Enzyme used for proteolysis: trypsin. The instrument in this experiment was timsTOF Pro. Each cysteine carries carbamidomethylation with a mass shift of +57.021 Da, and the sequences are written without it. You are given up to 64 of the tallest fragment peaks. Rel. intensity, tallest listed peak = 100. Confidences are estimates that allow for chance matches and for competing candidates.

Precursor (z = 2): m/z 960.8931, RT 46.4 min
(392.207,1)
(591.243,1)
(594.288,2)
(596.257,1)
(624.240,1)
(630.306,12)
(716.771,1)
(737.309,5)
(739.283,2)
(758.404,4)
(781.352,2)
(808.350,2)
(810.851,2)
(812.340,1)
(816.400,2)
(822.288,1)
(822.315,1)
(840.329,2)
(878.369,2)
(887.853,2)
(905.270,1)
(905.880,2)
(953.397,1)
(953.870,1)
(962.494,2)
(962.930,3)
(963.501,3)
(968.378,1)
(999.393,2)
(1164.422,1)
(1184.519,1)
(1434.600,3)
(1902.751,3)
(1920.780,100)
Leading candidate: GQDWHDTLCASCDDLK (confidence 90%)
Molecular formula: C78H117N23O30S2
Error: -3.2 ppm
Cleavages seen: 9 of 15
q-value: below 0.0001
Measured neutral mass: 1919.772 Da
Annotation: 737.309 = y6+, 808.350 = y7+ +A, 968.378 = y8+ +C, 1434.600 = y12+, 810.851 = y13++ +W, 624.240 = b5+, 739.283 = b6+ +D, 840.329 = b7+ +T, 953.397 = b8+ +L, 887.853 = b15++, 822.315 = b7-H2O+, 822.288 = b14-H2O++, 596.257 = a5+, 1920.780 = parent+